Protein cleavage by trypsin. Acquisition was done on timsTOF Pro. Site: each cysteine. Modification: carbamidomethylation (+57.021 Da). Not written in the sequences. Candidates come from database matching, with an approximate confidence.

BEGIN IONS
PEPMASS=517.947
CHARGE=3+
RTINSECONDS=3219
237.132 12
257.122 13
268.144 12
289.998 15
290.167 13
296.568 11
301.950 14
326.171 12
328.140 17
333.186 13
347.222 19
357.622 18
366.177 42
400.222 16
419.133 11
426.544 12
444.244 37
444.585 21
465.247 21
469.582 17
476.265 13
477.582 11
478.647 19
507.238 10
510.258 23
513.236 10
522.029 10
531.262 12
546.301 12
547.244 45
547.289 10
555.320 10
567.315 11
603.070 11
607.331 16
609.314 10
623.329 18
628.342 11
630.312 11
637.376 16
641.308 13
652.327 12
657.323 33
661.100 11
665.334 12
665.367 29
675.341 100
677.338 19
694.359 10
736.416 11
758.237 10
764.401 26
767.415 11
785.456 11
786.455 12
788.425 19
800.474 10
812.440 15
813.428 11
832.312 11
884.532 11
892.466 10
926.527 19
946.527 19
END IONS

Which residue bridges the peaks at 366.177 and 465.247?
Gap of 99.070 observed, consistent with residue mass 99.068 for valine (V).

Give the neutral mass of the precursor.
Result 1550.819 Da; calc: (m/z − 1.00728) × 3.

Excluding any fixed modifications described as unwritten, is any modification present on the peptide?
Modifications to report: none.

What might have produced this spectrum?
DLHVWLIEENRK 0.99

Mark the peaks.
326.171: b5++
366.177: b3
465.247: b4
546.301: y4
657.323: y5-H2O
675.341: y5
694.359: b11-H2O++
736.416: a6
764.401: b6
788.425: y6

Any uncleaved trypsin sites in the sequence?
The count is 1, after R11.

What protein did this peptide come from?
Angiotensin-converting enzyme (A0A8K9XWV5, Oncorhynchus mykiss), residues 598 to 609; the same sequence is also encoded elsewhere (other genes: 12).

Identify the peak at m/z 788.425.
The peak at m/z 788.425 belongs to y6, i.e. the last 6 residues (IEENRK), charge 1+.